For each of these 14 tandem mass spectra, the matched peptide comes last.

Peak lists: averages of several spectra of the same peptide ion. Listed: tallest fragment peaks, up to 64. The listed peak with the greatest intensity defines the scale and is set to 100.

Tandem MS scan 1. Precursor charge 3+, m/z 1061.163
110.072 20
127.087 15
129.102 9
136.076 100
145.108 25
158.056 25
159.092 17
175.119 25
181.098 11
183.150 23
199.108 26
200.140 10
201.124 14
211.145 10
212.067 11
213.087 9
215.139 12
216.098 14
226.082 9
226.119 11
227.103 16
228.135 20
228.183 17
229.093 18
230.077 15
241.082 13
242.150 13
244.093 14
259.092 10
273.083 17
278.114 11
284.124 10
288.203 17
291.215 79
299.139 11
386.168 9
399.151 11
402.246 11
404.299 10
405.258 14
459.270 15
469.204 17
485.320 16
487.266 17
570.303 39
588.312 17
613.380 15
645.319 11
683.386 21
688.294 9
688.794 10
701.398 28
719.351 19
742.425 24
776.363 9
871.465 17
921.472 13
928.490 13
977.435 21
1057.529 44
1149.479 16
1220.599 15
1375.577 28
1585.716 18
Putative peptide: [+144.1021]-LLNQEEGEYYNVPIPEGDEEGNMELR, probability 0.99
Monoisotopic mass: 3180.4679 Da
Assignments: 136.076 is Imm-Y | 145.108 is whole tag | 175.119 is y1 | 284.124 is int(PEG) | 288.203 is y2 | 399.151 is int(PEGD) | 485.320 is b3 | 613.380 is b4 | 688.294 is y12++ | 688.794 is y12++ iso1 | 719.351 is y6 | 742.425 is b5 | 871.465 is b6 | 928.490 is b7 | 977.435 is y8 | 1057.529 is b8 | 1149.479 is y10 | 1220.599 is b9 | 1375.577 is y12 | 1585.716 is y14

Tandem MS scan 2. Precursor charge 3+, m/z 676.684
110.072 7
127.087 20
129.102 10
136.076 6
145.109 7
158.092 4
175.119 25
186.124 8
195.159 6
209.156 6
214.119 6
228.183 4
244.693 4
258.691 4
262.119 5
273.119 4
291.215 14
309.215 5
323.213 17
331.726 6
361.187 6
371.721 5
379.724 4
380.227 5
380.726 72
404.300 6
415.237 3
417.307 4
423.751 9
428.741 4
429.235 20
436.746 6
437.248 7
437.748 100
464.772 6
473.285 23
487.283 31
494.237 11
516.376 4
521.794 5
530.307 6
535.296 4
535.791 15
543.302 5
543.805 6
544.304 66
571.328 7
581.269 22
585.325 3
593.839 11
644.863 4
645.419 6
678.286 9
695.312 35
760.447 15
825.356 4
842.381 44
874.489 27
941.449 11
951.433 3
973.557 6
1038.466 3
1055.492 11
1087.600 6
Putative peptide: [+144.1021]-K[+144.1021]VEDNVNVFNSGFDR, probability 0.99
Monoisotopic mass: 2027.0316 Da
Assignments: 145.109 is whole tag | 158.092 is y1-NH3 | 175.119 is y1 | 186.124 is int(NV-CO) | 209.156 is b1++ | 214.119 is int(NV) | 258.691 is b2++ | 262.119 is int(FN) | 273.119 is y2-NH3 | 323.213 is b3++ | 361.187 is int(NVF) | 371.721 is b4-H2O++ | 380.726 is b4++ | 417.307 is b1 | 428.741 is b5-H2O++ | 429.235 is b5-NH3++ | 437.748 is b5++ | 487.283 is b6++ | 494.237 is y4 | 516.376 is b2 | 535.296 is b7-H2O++ | 535.791 is b7-NH3++ | 544.304 is b7++ | 581.269 is y5 | 585.325 is b8-NH3++ | 593.839 is b8++ | 645.419 is b3 | 678.286 is y6-NH3 | 695.312 is y6 | 760.447 is b4 | 825.356 is y7-NH3 | 842.381 is y7 | 874.489 is b5 | 941.449 is y8 | 973.557 is b6 | 1038.466 is y9-NH3 | 1055.492 is y9 | 1087.600 is b7

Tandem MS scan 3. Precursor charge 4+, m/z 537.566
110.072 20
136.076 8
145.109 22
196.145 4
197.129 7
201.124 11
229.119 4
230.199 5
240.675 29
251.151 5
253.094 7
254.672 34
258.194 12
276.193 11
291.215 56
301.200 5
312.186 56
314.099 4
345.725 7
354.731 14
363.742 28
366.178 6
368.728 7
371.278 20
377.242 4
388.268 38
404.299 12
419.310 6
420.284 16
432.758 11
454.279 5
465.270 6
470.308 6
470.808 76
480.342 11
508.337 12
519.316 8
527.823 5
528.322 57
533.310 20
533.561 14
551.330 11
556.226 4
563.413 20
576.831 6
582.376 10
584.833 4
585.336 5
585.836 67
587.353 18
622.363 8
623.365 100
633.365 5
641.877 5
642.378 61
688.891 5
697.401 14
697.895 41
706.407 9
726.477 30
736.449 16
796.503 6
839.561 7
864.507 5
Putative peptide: [+144.1021]-ILHDIQLDDTIYK[+144.1021]K[+144.1021], probability 0.99
Monoisotopic mass: 2146.2363 Da
Assignments: 110.072 is Imm-H | 136.076 is Imm-Y | 145.109 is whole tag | 201.124 is int(DI-CO) | 229.119 is int(DI) | 230.199 is a1 | 251.151 is int(LH) | 253.094 is int(HD) | 254.672 is b3++ | 258.194 is b1 | 291.215 is y1 | 312.186 is b4++ | 363.742 is y3++ | 366.178 is int(LHD) | 368.728 is b5++ | 371.278 is b2 | 420.284 is y4++ | 432.758 is b6++ | 470.808 is y5++ | 480.342 is a3 | 508.337 is b3 | 519.316 is y6-H2O++ | 528.322 is y6++ | 533.310 is precursor-NH3++++ | 533.561 is precursor-NH3++++ iso1 | 563.413 is y2 | 576.831 is y7-H2O++ | 585.836 is y7++ | 623.365 is b4 | 642.378 is y8++ | 697.401 is y9-H2O++ | 697.895 is y9-NH3++ | 706.407 is y9++ | 726.477 is y3 | 736.449 is b5 | 839.561 is y4 | 864.507 is b6

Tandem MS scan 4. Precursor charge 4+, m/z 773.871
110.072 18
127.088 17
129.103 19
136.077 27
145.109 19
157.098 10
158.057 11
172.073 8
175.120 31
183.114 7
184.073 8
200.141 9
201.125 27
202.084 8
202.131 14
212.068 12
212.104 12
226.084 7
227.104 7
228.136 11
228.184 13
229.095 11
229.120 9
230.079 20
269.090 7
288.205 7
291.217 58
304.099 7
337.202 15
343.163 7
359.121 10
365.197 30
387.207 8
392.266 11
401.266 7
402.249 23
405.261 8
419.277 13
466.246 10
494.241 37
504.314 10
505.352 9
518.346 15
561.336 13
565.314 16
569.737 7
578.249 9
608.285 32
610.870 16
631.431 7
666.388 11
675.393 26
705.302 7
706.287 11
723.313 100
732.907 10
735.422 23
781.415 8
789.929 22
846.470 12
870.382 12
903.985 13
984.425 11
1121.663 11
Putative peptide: [+144.1021]-GYENDFNNGMDINDEVNK[+144.1021]GIYNLR, probability 0.99
Monoisotopic mass: 3091.4549 Da
Assignments: 136.077 is Imm-Y | 145.109 is whole tag | 172.073 is int(NG) | 175.120 is y1 | 200.141 is int(IN-CO) | 201.125 is int(DI-CO) | 202.084 is int(ND-CO) | 202.131 is b1 | 228.136 is int(IN) | 229.095 is int(NN) | 229.120 is int(DI) | 230.079 is int(ND) | 288.205 is y2 | 304.099 is int(GMD) | 337.202 is a2 | 343.163 is int(DIN) | 359.121 is int(END) | 365.197 is b2 | 402.249 is y3 | 466.246 is a3 | 494.241 is b3 | 504.314 is y7++ | 561.336 is y8++ | 565.314 is y4 | 608.285 is b4 | 610.870 is y9++ | 666.388 is y10-H2O++ | 675.393 is y10++ | 705.302 is b5-H2O | 706.287 is b5-NH3 | 723.313 is b5 | 732.907 is y11++ | 735.422 is y6 | 781.415 is y12-NH3++ | 789.929 is y12++ | 846.470 is y13++ | 870.382 is b6 | 903.985 is y14++ | 984.425 is b7 | 1121.663 is y8

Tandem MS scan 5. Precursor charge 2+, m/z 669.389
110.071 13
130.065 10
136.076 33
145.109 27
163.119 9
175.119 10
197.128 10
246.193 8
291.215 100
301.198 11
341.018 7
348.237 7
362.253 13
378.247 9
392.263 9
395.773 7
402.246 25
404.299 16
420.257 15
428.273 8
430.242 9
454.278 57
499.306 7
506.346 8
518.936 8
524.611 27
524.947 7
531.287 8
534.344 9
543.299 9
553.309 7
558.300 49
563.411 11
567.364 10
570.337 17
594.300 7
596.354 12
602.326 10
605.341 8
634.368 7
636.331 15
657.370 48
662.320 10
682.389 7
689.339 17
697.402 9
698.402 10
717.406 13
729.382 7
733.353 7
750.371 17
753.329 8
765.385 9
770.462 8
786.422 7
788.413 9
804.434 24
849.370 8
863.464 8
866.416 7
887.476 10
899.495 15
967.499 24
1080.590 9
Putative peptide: [+144.1021]-LLYSFGPQIR, probability 0.99
Monoisotopic mass: 1336.7625 Da
Assignments: 136.076 is Imm-Y | 145.109 is whole tag | 175.119 is y1 | 506.346 is a3 | 534.344 is b3 | 553.309 is y5-NH3 | 570.337 is y5 | 717.406 is y6 | 786.422 is y7-H2O | 804.434 is y7 | 967.499 is y8 | 1080.590 is y9

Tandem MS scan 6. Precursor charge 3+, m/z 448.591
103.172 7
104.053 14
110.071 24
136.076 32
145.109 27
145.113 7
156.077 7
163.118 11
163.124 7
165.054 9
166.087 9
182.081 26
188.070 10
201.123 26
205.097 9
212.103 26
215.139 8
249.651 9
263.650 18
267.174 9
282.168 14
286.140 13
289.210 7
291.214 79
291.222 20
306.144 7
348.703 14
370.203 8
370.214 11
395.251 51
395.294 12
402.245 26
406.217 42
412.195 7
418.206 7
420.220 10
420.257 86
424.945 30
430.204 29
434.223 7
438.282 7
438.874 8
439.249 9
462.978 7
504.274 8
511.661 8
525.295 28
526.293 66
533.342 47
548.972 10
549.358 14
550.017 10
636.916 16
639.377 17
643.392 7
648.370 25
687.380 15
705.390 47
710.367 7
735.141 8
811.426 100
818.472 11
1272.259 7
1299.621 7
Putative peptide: [+144.1021]-HIMLGDLEK[+144.1021], probability 0.99
Monoisotopic mass: 1342.7522 Da
Assignments: 104.053 is Imm-M | 110.071 is Imm-H | 145.109 is whole tag | 263.650 is b3++ | 267.174 is y3++ | 282.168 is b1 | 286.140 is int(LGD) | 291.214 is y1 | 348.703 is b5++ | 395.251 is b2 | 402.245 is y2-H2O | 406.217 is b6++ | 420.257 is y2 | 526.293 is b3 | 533.342 is y3 | 639.377 is b4 | 648.370 is y4 | 687.380 is y5-H2O | 705.390 is y5 | 811.426 is b6 | 818.472 is y6

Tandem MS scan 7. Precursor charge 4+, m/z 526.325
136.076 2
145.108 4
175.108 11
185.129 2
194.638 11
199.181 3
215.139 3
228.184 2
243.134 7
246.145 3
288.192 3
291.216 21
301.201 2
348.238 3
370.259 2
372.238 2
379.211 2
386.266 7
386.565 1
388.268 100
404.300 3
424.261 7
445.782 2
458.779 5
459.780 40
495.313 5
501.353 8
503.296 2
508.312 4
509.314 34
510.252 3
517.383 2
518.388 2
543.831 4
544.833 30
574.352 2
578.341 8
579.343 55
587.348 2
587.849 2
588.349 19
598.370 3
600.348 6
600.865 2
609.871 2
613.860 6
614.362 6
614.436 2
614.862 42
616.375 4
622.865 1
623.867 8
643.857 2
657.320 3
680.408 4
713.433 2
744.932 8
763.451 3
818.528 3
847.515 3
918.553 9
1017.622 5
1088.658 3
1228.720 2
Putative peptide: [+144.1021]-K[+144.1021]SITEAVASALEIIPK[+144.1021], probability 0.99
Monoisotopic mass: 2101.2724 Da
Assignments: 145.108 is whole tag | 185.129 is int(AL) | 194.638 is y2++ | 215.139 is int(IT) | 243.134 is int(LE) | 291.216 is y1 | 370.259 is y2-H2O | 388.268 is y2 | 424.261 is b5++ | 459.780 is b6++ | 501.353 is y3 | 509.314 is b7++ | 544.833 is b8++ | 579.343 is b9-H2O++ | 588.349 is b9++ | 614.436 is y4 | 614.862 is b10-H2O++ | 623.867 is b10++ | 680.408 is b11++ | 744.932 is b12++ | 847.515 is b5 | 918.553 is b6 | 1017.622 is b7 | 1088.658 is b8 | 1228.720 is b10-H2O

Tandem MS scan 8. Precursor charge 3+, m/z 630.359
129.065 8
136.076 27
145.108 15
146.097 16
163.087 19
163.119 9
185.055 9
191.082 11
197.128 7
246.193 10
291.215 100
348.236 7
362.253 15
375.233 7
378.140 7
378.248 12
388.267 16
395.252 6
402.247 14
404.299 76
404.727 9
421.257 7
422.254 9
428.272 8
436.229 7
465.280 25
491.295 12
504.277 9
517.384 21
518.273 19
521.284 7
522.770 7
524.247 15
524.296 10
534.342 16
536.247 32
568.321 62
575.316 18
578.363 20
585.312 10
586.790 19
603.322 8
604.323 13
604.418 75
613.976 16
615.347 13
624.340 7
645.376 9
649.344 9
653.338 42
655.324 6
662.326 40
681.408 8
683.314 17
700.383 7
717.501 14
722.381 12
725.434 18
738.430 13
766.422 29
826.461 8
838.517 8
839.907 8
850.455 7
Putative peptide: [+144.1021]-IHEEIYNEISLLK[+144.1021], probability 0.99
Monoisotopic mass: 1888.0549 Da
Assignments: 136.076 is Imm-Y | 145.108 is whole tag | 291.215 is y1 | 395.252 is b2 | 404.299 is y2 | 517.384 is y3 | 524.296 is b3 | 586.790 is b8++ | 604.418 is y4 | 653.338 is b4 | 717.501 is y5 | 738.430 is a5 | 766.422 is b5

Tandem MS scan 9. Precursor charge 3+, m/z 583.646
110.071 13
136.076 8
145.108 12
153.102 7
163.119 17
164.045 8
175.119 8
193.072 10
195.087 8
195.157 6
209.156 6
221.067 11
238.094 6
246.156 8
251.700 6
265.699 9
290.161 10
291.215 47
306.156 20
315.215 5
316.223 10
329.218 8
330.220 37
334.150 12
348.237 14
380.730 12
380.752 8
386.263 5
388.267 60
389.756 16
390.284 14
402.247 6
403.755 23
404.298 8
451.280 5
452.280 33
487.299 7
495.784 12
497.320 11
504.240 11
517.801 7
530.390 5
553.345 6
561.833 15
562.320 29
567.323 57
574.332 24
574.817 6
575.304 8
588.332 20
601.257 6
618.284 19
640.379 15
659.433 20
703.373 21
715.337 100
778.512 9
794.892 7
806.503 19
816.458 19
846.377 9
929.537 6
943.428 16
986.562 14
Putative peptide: [+144.1021]-K[+144.1021]IEFPMPNEEAR, probability 0.99
Monoisotopic mass: 1747.9171 Da
Assignments: 145.108 is whole tag | 175.119 is y1 | 209.156 is b1++ | 246.156 is y2 | 265.699 is b2++ | 330.220 is b3++ | 403.755 is b4++ | 452.280 is b5++ | 504.240 is y4 | 517.801 is b6++ | 530.390 is b2 | 601.257 is y5-NH3 | 618.284 is y5 | 659.433 is b3 | 715.337 is y6 | 778.512 is a4 | 806.503 is b4 | 846.377 is y7 | 943.428 is y8

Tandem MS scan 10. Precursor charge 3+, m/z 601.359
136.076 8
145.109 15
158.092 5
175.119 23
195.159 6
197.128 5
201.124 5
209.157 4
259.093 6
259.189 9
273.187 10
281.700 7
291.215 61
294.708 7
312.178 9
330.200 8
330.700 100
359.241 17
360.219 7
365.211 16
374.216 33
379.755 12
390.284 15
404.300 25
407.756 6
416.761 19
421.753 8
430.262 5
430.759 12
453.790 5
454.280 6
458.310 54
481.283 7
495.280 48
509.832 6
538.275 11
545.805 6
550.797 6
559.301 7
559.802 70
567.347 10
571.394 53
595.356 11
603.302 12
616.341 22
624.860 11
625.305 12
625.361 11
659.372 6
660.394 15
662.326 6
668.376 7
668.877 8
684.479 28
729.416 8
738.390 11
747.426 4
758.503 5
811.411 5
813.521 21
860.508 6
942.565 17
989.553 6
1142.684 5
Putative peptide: [+144.1021]-K[+144.1021]QDSLEELIVAIR, probability 0.99
Monoisotopic mass: 1801.0553 Da
Assignments: 145.109 is whole tag | 158.092 is y1-NH3 | 175.119 is y1 | 201.124 is int(SL) | 209.157 is b1++ | 259.093 is int(EE) | 273.187 is b2++ | 330.700 is b3++ | 359.241 is y3 | 365.211 is b4-H2O++ | 374.216 is b4++ | 421.753 is b5-H2O++ | 430.759 is b5++ | 458.310 is y4 | 495.280 is b6++ | 550.797 is b7-H2O++ | 559.802 is b7++ | 571.394 is y5 | 595.356 is precursor-H2O+++ | 616.341 is b8++ | 660.394 is b3 | 684.479 is y6 | 729.416 is b4-H2O | 747.426 is b4 | 813.521 is y7 | 860.508 is b5 | 942.565 is y8 | 989.553 is b6 | 1142.684 is y10

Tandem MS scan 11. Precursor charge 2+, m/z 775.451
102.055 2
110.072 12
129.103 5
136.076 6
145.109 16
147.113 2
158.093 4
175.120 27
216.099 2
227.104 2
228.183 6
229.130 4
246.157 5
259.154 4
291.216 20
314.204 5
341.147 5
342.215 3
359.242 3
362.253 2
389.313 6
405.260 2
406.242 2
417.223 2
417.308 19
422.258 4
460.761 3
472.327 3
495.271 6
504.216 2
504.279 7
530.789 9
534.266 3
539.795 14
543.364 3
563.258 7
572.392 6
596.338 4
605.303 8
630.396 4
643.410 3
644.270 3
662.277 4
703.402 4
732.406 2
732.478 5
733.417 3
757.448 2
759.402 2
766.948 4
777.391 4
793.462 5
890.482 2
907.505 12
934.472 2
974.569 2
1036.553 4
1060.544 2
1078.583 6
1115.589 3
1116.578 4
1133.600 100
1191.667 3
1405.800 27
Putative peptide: [+144.1021]-K[+144.1021]PENYSAILAR, probability 0.99
Monoisotopic mass: 1548.8868 Da
Assignments: 102.055 is Imm-E | 136.076 is Imm-Y | 145.109 is whole tag | 158.093 is y1-NH3 | 175.120 is y1 | 227.104 is int(PE) | 229.130 is y2-NH3 | 246.157 is y2 | 341.147 is int(PEN) | 342.215 is y3-NH3 | 359.242 is y3 | 389.313 is a1 | 417.308 is b1 | 460.761 is b5++ | 472.327 is y4 | 495.271 is b6-H2O++ | 504.216 is int(PENY) | 504.279 is b6++ | 530.789 is b7-H2O++ | 539.795 is b7++ | 543.364 is y5 | 596.338 is b8++ | 630.396 is y6 | 643.410 is b3 | 662.277 is int(PENYSA) | 757.448 is b4 | 766.948 is precursor-NH3++ | 793.462 is y7 | 890.482 is y8-NH3 | 907.505 is y8 | 1036.553 is y9 | 1078.583 is b7 | 1115.589 is y10-H2O | 1116.578 is y10-NH3 | 1133.600 is y10 | 1191.667 is b8

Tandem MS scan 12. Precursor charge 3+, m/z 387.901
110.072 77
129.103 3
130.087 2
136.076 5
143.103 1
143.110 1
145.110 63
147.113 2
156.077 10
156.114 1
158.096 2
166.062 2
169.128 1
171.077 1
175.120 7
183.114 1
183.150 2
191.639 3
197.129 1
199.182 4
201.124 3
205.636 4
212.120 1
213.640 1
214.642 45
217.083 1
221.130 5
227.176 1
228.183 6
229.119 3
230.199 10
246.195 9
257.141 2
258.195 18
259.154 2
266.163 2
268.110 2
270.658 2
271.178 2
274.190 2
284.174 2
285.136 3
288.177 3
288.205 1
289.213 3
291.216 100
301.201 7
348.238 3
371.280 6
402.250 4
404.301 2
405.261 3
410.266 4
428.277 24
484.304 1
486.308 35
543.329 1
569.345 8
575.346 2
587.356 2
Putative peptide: [+144.1021]-ILDTFHK[+144.1021], probability 0.99
Monoisotopic mass: 1160.6797 Da
Assignments: 110.072 is Imm-H | 145.110 is whole tag | 201.124 is int(LD-CO) | 214.642 is y2++ | 217.083 is int(DT) | 229.119 is int(LD) | 230.199 is a1 | 257.141 is int(FH-CO) | 258.195 is b1 | 274.190 is y1-NH3 | 285.136 is int(FH) | 288.177 is y3++ | 291.216 is y1 | 371.280 is b2 | 410.266 is y2-H2O | 428.277 is y2 | 486.308 is b3 | 569.345 is b4-H2O | 575.346 is y3 | 587.356 is b4

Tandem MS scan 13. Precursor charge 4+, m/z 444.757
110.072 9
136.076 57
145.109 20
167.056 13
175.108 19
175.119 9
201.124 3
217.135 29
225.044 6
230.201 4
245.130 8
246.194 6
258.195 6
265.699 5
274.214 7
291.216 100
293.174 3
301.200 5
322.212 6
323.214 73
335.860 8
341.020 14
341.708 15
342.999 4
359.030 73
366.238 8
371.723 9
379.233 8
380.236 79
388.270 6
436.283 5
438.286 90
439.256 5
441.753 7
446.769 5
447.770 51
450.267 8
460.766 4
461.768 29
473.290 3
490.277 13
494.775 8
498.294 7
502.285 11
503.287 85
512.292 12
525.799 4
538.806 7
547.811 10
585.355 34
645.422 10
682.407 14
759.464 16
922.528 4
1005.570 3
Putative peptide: [+144.1021]-K[+144.1021]LDNYTAPFFK[+144.1021], probability 0.99
Monoisotopic mass: 1774.9983 Da
Assignments: 136.076 is Imm-Y | 145.109 is whole tag | 217.135 is int(PF-CO) | 245.130 is int(PF) | 265.699 is b2++ | 291.216 is y1 | 323.214 is b3++ | 341.708 is y4++ | 371.723 is b4-NH3++ | 380.236 is b4++ | 438.286 is y2 | 461.768 is b5++ | 503.287 is b6-H2O++ | 512.292 is b6++ | 538.806 is b7-H2O++ | 547.811 is b7++ | 585.355 is y3 | 645.422 is b3 | 682.407 is y4 | 759.464 is b4 | 922.528 is b5 | 1005.570 is b6-H2O

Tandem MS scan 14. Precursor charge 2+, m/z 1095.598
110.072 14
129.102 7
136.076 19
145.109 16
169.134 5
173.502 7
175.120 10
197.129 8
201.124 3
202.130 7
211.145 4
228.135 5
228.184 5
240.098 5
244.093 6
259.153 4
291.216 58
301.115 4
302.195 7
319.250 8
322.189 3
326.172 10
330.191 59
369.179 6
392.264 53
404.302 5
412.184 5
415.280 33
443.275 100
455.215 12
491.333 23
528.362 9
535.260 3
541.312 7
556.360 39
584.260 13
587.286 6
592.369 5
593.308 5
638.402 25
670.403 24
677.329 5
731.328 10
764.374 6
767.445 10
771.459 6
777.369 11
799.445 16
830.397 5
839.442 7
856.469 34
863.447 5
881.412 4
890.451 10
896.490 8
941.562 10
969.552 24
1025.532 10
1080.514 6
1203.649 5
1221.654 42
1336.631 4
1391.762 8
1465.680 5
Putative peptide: [+144.1021]-GQLINEGLPVEEEFVTK[+144.1021], probability 0.99
Monoisotopic mass: 2189.1823 Da
Assignments: 145.109 is whole tag | 169.134 is int(PV-CO) | 197.129 is int(PV) | 201.124 is int(VT) | 202.130 is b1 | 211.145 is int(LP) | 228.135 is int(IN) | 244.093 is int(NE) | 291.216 is y1 | 301.115 is int(NEG) | 302.195 is a2 | 326.172 is int(PVE) | 330.191 is b2 | 392.264 is y2 | 415.280 is a3 | 443.275 is b3 | 455.215 is int(PVEE) | 491.333 is y3 | 528.362 is a4 | 556.360 is b4 | 584.260 is int(PVEEE) | 638.402 is y4 | 670.403 is b5 | 731.328 is int(PVEEEF) | 767.445 is y5 | 771.459 is a6 | 799.445 is b6 | 839.442 is b7-NH3 | 856.469 is b7 | 896.490 is y6 | 941.562 is a8 | 969.552 is b8 | 1025.532 is y7 | 1203.649 is y9-H2O | 1221.654 is y9 | 1391.762 is y11

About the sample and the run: Species sampled: Plasmodium falciparum. Acquired with HCD fragmentation.